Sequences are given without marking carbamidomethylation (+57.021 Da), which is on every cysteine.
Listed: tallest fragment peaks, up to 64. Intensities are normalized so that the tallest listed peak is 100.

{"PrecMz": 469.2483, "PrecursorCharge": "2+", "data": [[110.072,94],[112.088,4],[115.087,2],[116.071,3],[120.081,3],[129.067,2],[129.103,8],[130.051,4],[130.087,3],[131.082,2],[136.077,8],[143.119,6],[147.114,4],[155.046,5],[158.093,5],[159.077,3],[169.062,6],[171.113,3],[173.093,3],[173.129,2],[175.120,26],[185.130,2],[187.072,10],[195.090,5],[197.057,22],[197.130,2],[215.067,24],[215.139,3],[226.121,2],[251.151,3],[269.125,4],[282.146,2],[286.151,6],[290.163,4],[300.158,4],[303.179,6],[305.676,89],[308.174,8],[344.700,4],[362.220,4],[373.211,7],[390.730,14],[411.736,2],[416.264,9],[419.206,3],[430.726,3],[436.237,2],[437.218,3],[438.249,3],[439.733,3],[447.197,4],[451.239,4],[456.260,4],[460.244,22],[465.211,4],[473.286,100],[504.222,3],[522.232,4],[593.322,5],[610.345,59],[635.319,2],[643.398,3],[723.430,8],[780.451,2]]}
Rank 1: [Acetyl]-DGLHGIQR 85%
Molecular formula: C39H64N14O13
Monoisotopic mass: 936.4777 Da
Error: +4.6 ppm
Share of listed intensity explained: 84%
Bond coverage: 7 of 7
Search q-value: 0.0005
Source protein: Laminin subunit alpha-3 (LAMA3, Q16787)
Residues: 2271-2278
Organism: Homo sapiens
Observed mass: 936.482 Da
Assignments: 110.072 immonium H | 112.088 immonium R-NH3 | 130.051 a_1 | 143.119 internal GL-CO | 158.093 y_1-NH3 | 171.113 internal GL | 175.120 y_1 | 187.072 a_2 | 195.090 internal HG | 197.057 b_2-H2O | 215.067 b_2 | 251.151 internal LH | 286.151 y_2-NH3 | 300.158 a_3 | 303.179 y_2 | 305.676 y_5 2+ | 308.174 internal GLH | 362.220 y_6 2+ | 390.730 y_7 2+ | 416.264 y_3 | 437.218 a_4 | 447.197 b_4-H2O | 456.260 y_4-NH3 | 460.244 prec-H2O 2+ | 465.211 b_4 | 473.286 y_4 | 504.222 b_5-H2O | 522.232 b_5 | 593.322 y_5-NH3 | 610.345 y_5 | 635.319 b_6 | 723.430 y_6 | 780.451 y_7

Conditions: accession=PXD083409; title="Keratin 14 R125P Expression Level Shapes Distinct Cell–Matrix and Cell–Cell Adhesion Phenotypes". Source organism: Homo sapiens. Sample conditions: material: integrin adhesion complexes from keratinocytes; time: 72 h culture; extract: DTBP-crosslinked integrin adhesion complex isolation, in-gel trypsin digestion. Proteolysis: trypsin. The spectra were recorded on Q Exactive HF.